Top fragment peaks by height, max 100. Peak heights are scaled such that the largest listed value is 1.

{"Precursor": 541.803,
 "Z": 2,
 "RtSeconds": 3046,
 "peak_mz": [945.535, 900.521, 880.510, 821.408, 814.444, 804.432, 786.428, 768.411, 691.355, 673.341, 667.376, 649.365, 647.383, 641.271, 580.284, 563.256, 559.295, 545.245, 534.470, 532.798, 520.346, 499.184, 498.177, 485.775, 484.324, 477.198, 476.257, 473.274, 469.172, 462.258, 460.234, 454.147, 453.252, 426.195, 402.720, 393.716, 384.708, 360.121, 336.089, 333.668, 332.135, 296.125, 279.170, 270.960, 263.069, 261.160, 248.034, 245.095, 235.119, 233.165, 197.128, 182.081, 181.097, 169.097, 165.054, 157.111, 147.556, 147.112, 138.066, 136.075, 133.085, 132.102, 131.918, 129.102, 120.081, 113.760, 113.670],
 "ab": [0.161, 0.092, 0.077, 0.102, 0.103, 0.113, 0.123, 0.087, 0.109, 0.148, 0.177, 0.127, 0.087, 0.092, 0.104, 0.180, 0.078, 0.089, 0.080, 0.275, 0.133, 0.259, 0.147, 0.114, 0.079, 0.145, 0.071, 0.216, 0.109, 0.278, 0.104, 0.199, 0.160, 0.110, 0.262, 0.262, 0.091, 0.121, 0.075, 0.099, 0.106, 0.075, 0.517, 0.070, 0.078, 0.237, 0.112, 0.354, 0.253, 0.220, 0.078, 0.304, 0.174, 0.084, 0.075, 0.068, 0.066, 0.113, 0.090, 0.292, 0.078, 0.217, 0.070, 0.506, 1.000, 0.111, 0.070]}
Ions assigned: Imm-F at 120.081, y1 at 132.102, b2 at 235.119, y2-H2O at 261.160, y2 at 279.170, b3-H2O at 332.135, b7-H2O++ at 393.716, b7++ at 402.720, int PDNV at 426.195, y8++ at 473.274, b8++ at 476.257, y4 at 520.346, precursor-H2O++ at 532.798, b5-H2O at 545.245, b5 at 563.256, int PDNVKL at 667.376, b6-H2O at 673.341, b6 at 691.355, b7-H2O at 786.428, b7 at 804.432, y8 at 945.535
Best hit: HPDNVKLFL (almost certain, 99%)
Formula: C51H79N13O13
Backbone bonds with an ion: 6 of 8
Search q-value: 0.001
Source protein: Cyclin-dependent kinase 14 (CDK14, O94921)
Position in protein: 229-237
Taxon: Homo sapiens
Measured neutral mass: 1081.591 Da

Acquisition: This sample is of Homo sapiens origin. Sample conditions: strain: LP-1; material: cell line MHC class I immunopeptides; extract: sequential acetonitrile elution (mix). Protease: none. The mass spectrometer used was Q Exactive, with HCD as the fragmentation method.